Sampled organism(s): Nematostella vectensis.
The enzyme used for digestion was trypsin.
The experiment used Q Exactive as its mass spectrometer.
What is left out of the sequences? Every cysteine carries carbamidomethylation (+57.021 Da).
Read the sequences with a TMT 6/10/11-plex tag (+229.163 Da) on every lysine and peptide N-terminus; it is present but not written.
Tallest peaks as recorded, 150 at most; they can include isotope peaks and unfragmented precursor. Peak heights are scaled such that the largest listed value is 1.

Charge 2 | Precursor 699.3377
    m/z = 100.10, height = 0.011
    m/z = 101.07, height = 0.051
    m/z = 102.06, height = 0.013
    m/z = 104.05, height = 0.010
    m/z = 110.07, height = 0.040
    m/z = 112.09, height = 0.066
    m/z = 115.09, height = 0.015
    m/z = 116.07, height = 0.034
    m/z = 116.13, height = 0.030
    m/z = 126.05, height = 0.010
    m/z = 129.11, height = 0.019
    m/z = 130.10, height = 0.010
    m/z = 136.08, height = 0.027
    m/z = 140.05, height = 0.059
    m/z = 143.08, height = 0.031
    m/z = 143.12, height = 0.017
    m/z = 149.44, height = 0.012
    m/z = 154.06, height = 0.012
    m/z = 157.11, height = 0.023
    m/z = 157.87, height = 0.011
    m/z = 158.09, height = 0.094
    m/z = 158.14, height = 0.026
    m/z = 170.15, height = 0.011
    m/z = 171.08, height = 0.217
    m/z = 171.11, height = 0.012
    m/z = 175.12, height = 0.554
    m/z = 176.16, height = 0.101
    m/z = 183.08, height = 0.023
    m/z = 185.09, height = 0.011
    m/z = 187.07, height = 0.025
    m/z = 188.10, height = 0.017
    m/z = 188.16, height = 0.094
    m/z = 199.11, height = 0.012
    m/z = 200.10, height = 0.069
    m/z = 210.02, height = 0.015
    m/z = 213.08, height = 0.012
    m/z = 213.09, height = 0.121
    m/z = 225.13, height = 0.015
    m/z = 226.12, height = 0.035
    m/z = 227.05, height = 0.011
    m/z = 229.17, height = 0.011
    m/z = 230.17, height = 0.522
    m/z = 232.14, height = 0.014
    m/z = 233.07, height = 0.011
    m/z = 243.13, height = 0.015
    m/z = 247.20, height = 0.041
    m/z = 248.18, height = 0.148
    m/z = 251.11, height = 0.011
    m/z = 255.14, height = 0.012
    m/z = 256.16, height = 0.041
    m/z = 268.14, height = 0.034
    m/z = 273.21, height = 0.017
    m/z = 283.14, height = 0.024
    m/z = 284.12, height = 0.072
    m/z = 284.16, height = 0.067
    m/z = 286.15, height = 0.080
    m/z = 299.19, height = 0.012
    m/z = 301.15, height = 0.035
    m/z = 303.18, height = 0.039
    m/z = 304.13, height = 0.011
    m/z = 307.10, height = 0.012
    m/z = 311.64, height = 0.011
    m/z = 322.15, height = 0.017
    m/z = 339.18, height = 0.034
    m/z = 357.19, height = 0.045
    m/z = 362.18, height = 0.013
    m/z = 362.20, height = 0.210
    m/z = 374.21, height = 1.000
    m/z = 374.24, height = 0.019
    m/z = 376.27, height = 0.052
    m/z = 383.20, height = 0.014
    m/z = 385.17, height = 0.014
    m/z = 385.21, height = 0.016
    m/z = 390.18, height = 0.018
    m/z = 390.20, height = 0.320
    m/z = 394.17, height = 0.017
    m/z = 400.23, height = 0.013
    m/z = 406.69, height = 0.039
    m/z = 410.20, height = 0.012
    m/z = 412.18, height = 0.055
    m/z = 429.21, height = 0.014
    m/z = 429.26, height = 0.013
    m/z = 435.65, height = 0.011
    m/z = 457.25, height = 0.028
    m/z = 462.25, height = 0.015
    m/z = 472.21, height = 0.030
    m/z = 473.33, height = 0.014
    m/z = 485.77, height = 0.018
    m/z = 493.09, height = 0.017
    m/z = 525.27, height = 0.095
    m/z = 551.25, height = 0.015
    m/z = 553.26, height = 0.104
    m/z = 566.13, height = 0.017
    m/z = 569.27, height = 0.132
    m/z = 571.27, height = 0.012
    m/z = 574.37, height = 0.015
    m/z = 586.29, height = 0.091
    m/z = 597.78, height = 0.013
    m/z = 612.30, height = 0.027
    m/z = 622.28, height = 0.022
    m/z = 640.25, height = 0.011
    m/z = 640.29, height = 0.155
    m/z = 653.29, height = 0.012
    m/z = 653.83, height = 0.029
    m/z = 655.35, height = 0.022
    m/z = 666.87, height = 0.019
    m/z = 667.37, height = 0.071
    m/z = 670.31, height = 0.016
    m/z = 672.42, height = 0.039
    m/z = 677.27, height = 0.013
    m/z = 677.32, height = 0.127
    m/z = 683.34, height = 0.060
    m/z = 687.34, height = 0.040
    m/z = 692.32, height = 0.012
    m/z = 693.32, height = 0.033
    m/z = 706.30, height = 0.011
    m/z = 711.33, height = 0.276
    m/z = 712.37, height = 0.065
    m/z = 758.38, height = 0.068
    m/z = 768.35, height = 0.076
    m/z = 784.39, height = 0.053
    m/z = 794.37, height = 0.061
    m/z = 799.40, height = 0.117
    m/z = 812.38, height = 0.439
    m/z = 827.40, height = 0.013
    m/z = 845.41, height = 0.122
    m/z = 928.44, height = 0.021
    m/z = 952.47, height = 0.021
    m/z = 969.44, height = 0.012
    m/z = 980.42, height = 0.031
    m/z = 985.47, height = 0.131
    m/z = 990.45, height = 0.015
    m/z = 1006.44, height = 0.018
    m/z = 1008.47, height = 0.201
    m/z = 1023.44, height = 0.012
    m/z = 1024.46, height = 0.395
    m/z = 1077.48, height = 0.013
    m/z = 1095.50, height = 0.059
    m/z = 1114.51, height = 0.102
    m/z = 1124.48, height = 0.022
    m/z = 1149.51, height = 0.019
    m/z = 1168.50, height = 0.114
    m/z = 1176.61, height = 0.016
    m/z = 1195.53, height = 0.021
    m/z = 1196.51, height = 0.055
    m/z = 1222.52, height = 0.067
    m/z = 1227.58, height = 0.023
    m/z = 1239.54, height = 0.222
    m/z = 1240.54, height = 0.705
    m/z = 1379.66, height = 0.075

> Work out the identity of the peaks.
y1 +R 175.12 | y2 +Q 303.18 | y3 +A 374.21 | y5 +PD 586.29 | y6 +T 687.34 | y7 +A 758.38 | y8 +S 845.41 | y9 +Y 1008.47 | b1 +C 390.20 | b2 +Y 553.26 | b3 +S 640.29 | b4 +A 711.33 | b5 +T 812.38 | b7 +PD 1024.46 | b8 +A 1095.50 | y1-18 157.11 | y1-17 158.09 | y2-17 286.15 | y3-17 357.19 | y4-17 472.21 | y5-17 569.27 | y6-17 670.31 | y8-18 827.40 | b3-18 622.28 | b4-18 693.32 | b5-18 794.37 | b7-18 1006.44 | b8-18 1077.48 | a1 362.20 | a2 525.27 | a3 612.30 | a4 683.34 | a5 784.39 | internal TP-28 171.11 | internal PD-28 185.09 | internal DA 187.07 | internal TP 199.11 | internal AQ 200.10 | internal PD 213.09 | internal PDA 284.12 | internal ATPD 385.17 | internal PDAQ 412.18 | immonium Q 101.07 | immonium R-17 112.09 | immonium R 129.11 | immonium Y 136.08 | intact tag 230.17

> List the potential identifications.
CYSATPDAQR 99%

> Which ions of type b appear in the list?
b1, b2, b3, b4, b5, b7 and b8.

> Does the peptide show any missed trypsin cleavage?
None were missed.

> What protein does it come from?
Ig-like domain-containing protein (NEMVEDRAFT_v1g199615, A7RN90), residues 1087 to 1096.

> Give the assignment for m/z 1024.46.
m/z 1024.46 is b7: the first 7 residues (CYSATPD), charge 1+.